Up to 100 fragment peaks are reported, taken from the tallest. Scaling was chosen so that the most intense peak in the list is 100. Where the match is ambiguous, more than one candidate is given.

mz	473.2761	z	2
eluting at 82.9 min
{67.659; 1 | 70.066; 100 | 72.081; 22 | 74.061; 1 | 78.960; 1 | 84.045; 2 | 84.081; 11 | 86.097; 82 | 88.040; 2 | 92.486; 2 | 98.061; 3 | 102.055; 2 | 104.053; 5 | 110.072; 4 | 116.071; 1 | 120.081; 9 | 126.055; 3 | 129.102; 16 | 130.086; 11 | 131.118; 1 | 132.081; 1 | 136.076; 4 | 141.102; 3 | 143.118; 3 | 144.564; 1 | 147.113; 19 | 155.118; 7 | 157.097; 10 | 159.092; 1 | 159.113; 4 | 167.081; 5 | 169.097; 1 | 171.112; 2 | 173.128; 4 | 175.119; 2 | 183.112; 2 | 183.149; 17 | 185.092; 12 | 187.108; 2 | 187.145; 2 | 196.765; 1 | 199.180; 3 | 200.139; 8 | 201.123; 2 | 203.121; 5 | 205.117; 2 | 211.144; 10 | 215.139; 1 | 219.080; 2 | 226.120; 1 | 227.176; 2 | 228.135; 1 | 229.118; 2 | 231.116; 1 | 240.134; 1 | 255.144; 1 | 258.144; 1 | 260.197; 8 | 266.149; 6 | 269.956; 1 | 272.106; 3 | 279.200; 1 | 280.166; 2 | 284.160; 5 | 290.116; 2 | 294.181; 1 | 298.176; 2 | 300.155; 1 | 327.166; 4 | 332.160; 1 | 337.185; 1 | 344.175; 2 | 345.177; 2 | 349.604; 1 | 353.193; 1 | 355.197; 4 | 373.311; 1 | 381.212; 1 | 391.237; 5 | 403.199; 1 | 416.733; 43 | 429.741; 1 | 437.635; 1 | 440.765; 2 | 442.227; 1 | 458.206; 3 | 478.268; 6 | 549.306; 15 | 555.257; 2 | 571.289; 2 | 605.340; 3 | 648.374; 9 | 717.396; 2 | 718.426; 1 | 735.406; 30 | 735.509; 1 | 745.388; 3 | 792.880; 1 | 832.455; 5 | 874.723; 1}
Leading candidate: LPSVASMLK, probability 99%
PTMs: none
Molecular formula: C42H76N10O12S
Theoretical neutral mass: 944.5365 Da
Matched intensity: 79%
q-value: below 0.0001
Observed mass: 944.538 Da
Stretches of unproven order: none
Labelled peaks: 70.066 = immonium P | 72.081 = immonium V | 84.081 = immonium K-NH3 | 86.097 = immonium L/I | 104.053 = immonium M | 129.102 = y1-H2O | 130.086 = y1-NH3 | 143.118 = int(VA-CO) | 147.113 = y1 | 157.097 = int(PS-CO) | 159.113 = int(SV-CO) | 167.081 = int(PS-H2O) | 169.097 = int(SV-H2O) | 171.112 = int(VA) | 183.149 = a2 | 185.092 = int(PS) | 187.108 = int(SV) | 211.144 = b2 | 219.080 = int(SM) | 240.134 = int(SVA-H2O) | 258.144 = int(SVA) | 260.197 = y2 | 266.149 = y5-H2O²⁺ | 272.106 = int(ASM-H2O) | 280.166 = b3-H2O | 284.160 = int(PSV) | 290.116 = int(ASM) | 298.176 = b3 | 345.177 = int(SVAS) | 355.197 = int(PSVA) | 391.237 = y3 | 403.199 = int(ASML) | 416.733 = y8²⁺ | 442.227 = int(PSVAS) | 478.268 = y4 | 549.306 = y5 | 648.374 = y6 | 717.396 = y7-H2O | 735.406 = y7 | 832.455 = y8

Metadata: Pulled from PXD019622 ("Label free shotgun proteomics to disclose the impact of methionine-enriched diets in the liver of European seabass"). Species: Dicentrarchus labrax. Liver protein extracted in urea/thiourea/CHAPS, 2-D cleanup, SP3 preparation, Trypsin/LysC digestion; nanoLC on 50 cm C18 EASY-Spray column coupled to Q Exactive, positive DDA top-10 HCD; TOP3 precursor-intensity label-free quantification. Sample conditions: material: liver; time: 85 days of feeding. Enzymatic digestion was performed using trypsin. Instrument = Q Exactive.